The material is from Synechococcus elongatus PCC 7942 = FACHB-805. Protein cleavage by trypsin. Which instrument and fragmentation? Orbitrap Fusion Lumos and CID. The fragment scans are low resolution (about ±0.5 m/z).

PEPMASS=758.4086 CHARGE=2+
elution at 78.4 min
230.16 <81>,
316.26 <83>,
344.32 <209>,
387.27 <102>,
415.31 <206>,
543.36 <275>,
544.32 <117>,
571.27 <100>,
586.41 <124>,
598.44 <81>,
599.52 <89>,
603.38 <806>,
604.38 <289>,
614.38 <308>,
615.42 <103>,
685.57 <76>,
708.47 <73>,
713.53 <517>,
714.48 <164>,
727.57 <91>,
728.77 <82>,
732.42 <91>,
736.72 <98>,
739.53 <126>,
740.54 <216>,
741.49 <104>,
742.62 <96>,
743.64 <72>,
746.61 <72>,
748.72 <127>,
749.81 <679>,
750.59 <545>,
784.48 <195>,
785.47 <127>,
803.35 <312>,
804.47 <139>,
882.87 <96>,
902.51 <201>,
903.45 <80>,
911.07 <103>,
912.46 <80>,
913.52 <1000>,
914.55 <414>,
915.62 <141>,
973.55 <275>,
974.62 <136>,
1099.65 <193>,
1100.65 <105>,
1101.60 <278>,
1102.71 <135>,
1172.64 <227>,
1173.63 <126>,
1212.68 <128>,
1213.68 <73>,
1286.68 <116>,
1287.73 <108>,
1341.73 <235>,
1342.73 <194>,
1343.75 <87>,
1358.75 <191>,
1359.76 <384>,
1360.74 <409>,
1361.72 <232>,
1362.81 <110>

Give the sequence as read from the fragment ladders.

A neutral mass of 1514.803 Da follows from the precursor at m/z 758.4086 with charge 2+.

Reading from the C-terminal end, the y series starts at water plus a proton (19.018):
y ion 603.38: +584.36 = residues left unassigned
y ion 732.42: +129.04 = E
y ion 803.35: +70.93 = A
y ion 902.51: +99.16 = V
y ion 973.55: +71.04 = A
y ion 1101.60: +128.05 = Q
y ion 1172.64: +71.04 = A
Gap between the last y ion and the whole peptide (MH+): 343.17 = N with the terminal +229.16

Take a proton (1.007) as the start and read the b series from the N-terminus:
b1 344.32: +343.31 = N with the terminal +229.16
b2 415.31: +70.99 = A
b3 543.36: +128.05 = Q
b4 614.38: +71.02 = A
b5 713.53: +99.15 = V
b6 784.48: +70.95 = A
b7 913.52: +129.04 = E
b8 1099.65: +186.13 = W
b9 1212.68: +113.03 = L/I
b10 1341.73: +129.05 = E
MH+ less water exceeds the last b ion by 156.07, corresponding to R

Peptide: (tmt)-NAQAVAEWLER | calculated mass: 1514.804 Da. The masses do not tell L from I, so that choice is not read from the ladders.

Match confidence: very high, 99%
Peak identities: 316.26 (a1) | 344.32 (b1) | 387.27 (a2) | 415.31 (b2) | 543.36 (b3) | 544.32 (b3 M+1) | 586.41 (a4) | 603.38 (y4) | 604.38 (y4 M+1) | 614.38 (b4) | 615.42 (b4 M+1) | 685.57 (a5) | 713.53 (b5) | 714.48 (b5 M+1) | 732.42 (y5) | 749.81 (prec-H2O²⁺) | 784.48 (b6) | 803.35 (y6) | 804.47 (y6 M+1) | 902.51 (y7) | 903.45 (y7 M+1) | 913.52 (b7) | 914.55 (b7 M+1) | 973.55 (y8) | 974.62 (y8 M+1) | 1099.65 (b8) | 1100.65 (b8 M+1) | 1101.60 (y9) | 1102.71 (y9 M+1) | 1172.64 (y10) | 1173.63 (y10 M+1) | 1212.68 (b9) | 1213.68 (b9 M+1) | 1341.73 (b10) | 1342.73 (b10 M+1)